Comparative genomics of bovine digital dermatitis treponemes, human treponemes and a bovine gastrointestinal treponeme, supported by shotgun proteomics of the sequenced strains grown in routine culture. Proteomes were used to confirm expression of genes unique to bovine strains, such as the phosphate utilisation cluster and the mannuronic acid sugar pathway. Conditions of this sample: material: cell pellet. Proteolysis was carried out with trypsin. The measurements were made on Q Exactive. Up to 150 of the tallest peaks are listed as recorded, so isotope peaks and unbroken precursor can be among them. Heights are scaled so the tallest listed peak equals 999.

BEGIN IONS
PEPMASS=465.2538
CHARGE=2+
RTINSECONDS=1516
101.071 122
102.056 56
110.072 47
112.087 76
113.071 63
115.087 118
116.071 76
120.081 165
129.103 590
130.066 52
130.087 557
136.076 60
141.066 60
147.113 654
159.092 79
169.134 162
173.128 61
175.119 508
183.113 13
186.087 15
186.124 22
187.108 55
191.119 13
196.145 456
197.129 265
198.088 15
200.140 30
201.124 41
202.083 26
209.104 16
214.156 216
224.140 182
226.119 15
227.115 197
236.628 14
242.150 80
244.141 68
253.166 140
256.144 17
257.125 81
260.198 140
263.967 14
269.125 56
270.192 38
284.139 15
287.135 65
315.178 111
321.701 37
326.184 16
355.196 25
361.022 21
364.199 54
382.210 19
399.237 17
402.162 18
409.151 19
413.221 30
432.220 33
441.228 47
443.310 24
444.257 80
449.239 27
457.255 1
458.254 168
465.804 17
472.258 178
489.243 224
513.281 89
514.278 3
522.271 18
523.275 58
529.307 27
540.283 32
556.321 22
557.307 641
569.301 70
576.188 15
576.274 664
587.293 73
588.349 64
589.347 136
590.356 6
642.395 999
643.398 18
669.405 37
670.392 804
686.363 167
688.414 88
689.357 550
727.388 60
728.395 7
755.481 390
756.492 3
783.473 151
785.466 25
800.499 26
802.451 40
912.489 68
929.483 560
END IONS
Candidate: SRVEPWR, strong, 90%
Mods: none; Formula: C41H64N14O11; Calculated mass: 928.4879 Da; Explained intensity: 14%; Bond coverage: 5 of 6; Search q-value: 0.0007
Explained peaks:
102.056 Imm-E
112.087 Imm-R-17
159.092 Imm-W
175.119 y1
227.115 b2-17
236.628 b4^2+
244.141 b2
326.184 b3-17
413.221 y6-17^2+
441.228 y3-17
444.257 a4
458.254 y3
472.258 b4
569.301 b5
587.293 y4
686.363 y5
Another precursor seems to contribute: QLLSGGAER, 2+, precursor 465.76. Ions: b2 242.150, y4 432.220, y5 489.243, y6 576.274, y7 689.357